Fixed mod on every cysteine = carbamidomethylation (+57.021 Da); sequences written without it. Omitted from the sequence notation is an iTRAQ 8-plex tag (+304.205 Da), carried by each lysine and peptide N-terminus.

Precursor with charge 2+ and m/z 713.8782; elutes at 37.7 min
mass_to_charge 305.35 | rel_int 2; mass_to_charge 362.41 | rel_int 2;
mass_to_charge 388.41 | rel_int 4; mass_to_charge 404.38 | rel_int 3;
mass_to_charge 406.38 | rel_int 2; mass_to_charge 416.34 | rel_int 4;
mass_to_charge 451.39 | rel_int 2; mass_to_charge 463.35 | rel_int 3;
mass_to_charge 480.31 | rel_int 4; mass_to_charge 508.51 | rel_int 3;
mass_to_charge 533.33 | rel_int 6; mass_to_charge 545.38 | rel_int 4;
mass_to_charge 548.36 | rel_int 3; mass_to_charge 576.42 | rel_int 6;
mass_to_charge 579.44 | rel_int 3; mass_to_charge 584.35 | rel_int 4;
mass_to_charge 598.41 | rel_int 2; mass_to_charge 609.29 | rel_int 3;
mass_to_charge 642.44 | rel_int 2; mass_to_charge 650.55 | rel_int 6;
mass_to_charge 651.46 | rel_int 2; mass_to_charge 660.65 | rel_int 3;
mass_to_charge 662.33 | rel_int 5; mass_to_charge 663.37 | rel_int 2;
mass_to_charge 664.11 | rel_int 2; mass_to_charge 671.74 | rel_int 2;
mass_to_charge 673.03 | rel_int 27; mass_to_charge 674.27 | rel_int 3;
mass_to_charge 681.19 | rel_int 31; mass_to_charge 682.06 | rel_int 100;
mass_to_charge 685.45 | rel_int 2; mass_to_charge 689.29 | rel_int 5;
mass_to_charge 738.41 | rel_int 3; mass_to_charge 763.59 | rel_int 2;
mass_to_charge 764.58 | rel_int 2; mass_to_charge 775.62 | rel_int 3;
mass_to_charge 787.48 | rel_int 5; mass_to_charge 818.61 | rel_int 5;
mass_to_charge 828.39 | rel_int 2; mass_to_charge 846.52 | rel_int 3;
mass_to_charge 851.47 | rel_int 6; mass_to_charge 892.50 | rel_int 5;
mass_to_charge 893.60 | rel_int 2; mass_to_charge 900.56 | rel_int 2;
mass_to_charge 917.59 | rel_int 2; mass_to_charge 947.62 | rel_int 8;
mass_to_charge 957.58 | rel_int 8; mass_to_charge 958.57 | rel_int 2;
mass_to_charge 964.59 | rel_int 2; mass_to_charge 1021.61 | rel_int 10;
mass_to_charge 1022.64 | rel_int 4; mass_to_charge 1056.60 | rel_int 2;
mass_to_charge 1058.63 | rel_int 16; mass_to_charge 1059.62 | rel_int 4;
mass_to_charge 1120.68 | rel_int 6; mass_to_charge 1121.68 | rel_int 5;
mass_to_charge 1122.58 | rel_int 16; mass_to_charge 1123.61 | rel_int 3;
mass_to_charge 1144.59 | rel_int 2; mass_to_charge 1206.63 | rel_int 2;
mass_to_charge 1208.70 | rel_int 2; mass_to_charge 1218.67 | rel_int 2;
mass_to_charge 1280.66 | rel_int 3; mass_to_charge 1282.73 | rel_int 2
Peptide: TGILEESM(ox)AR (confidence 90%)
Modified residues: oxidation on M8
Theoretical neutral mass: 1425.7440 Da
Precursor mass error: -1.5 ppm
Bond coverage: 6 of 9
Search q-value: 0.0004
Fragment annotation: {"406.38": "b1", "463.35": "b2", "480.31": "y4", "548.36": "a3", "576.42": "b3", "609.29": "y5", "738.41": "y6", "818.61": "b5", "851.47": "y7", "947.62": "b6", "964.59": "y8", "1021.61": "y9", "1022.64": "y9 isotope"}

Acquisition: In terms of species, the sample is from Rattus rattus. The sample: material: INS-1E insulinoma cells; strain: INS-1E. Digestion enzyme: trypsin. These are CID spectra acquired on LTQ Orbitrap Velos. Fragment masses are of low resolution, good to about 0.5 m/z.